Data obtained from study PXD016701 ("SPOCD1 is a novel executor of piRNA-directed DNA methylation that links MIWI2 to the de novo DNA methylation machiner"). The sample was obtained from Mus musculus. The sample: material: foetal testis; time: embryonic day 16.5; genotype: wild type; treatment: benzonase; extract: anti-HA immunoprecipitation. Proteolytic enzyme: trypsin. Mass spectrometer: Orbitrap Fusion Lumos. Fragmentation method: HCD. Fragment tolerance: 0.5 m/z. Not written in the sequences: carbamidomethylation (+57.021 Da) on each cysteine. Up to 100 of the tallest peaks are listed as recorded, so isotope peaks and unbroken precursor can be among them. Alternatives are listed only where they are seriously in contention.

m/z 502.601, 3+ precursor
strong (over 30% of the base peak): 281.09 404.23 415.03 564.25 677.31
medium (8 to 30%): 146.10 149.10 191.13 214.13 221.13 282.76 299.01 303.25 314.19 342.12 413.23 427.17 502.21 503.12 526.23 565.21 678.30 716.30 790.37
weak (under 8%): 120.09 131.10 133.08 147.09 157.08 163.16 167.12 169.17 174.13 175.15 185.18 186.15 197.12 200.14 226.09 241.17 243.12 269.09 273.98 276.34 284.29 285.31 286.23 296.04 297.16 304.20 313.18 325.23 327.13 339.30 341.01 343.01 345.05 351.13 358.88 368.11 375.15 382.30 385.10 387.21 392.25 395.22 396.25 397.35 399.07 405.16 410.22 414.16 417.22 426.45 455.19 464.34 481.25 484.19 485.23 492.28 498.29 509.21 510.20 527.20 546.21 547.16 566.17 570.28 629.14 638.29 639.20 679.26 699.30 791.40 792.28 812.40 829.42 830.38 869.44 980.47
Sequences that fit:
  VNQAIW(kyn)LLCTGAR (0.90)
Intensity explained: 53% | Protein: Small ribosomal subunit protein uS7 (Rps5, P97461) | Protein positions: 147-159 | Measured neutral mass: 1504.781 Da
Peaks accounted for: y1-H2O (157.08), b2-NH3 (197.12), b2 (214.13), y5(2+) (282.76), y3 (303.25), a3 (314.19), y6(2+) (339.30), b3 (342.12), b4-H2O (395.22), y4 (404.23), y4 isotope (405.16), b4 (413.23), b4 isotope (414.16), b7(2+) (415.03), b5-NH3 (509.21), b5-NH3 isotope (510.20), b5 (526.23), b5 isotope (527.20), y5-H2O (546.21), y5 (564.25), y5 isotope (565.21), y6 (677.31), y6 isotope (678.30), b6 (716.30), y7 (790.37), y7 isotope (791.40), b7 (829.42), b7 isotope (830.38), y8 (980.47)